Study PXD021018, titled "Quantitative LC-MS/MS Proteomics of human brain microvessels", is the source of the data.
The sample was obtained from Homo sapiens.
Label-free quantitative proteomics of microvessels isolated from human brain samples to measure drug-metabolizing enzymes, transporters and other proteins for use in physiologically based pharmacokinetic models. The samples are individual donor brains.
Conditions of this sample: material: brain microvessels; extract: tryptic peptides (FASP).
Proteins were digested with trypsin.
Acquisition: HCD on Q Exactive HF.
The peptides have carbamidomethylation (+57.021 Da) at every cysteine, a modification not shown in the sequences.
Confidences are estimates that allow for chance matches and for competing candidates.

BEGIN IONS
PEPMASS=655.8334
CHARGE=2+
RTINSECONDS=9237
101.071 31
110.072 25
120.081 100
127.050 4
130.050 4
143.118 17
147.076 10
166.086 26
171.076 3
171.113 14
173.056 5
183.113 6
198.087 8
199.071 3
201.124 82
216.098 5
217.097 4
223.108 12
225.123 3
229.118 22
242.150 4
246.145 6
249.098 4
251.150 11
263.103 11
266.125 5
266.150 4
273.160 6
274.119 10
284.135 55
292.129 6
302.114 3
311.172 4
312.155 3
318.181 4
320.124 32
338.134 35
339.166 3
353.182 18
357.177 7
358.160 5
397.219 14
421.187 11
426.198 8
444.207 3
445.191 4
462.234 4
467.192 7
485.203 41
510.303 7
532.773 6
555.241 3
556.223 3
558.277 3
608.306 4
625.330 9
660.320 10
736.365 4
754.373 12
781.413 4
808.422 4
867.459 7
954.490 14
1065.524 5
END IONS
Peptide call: DLQSLEDILHQ
Conf.: confident, 99%
Calculated monoisotopic mass: 1309.6514 Da | Error: +0.6 ppm | Intensity explained: 43% | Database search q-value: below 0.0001 | From protein: Fibrinogen gamma chain (FGG, P02679) | Organism: Homo sapiens | Termini: one end was not made by the enzyme | Residues the ladder does not order: D1-L2
What each peak is:
mz,ion
201.12,a2
284.14,y2
101.07,Imm-Q
110.07,Imm-H
229.12,b2
397.22,y3
954.49,y8
754.37,y6
147.08,y1
625.33,y5
426.20,b4-H2O
357.18,b3
867.46,y7
510.30,y4
532.77,y9-H2O(2+)
358.16,int LED
266.13,y2-H2O
1065.52,y9-NH3
736.37,y6-H2O
608.31,y5-NH3
445.19,int SLED
130.05,y1-NH3
339.17,b3-H2O
444.21,b4